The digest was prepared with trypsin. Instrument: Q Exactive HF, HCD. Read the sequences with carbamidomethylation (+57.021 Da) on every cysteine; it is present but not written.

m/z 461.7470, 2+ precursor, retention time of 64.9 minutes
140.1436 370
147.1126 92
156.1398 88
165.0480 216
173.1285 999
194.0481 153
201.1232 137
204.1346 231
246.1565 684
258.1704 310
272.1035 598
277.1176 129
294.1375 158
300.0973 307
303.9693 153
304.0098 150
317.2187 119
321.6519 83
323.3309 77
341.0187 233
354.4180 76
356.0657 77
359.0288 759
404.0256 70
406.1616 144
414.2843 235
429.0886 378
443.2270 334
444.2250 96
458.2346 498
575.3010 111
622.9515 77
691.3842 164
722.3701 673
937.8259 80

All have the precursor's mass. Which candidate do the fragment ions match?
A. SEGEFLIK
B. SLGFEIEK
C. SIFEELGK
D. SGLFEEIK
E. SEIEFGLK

C
Looking at matched b and y ions, we get 1 for A, 3 for B, 6 for C, 1 for D and 2 for E.

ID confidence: 0.98
Annotated peaks:
147.1126	y1
173.1285	a2
201.1232	b2
204.1346	y2
317.2187	y3
406.1616	internal-FEE
575.3010	y5
722.3701	y6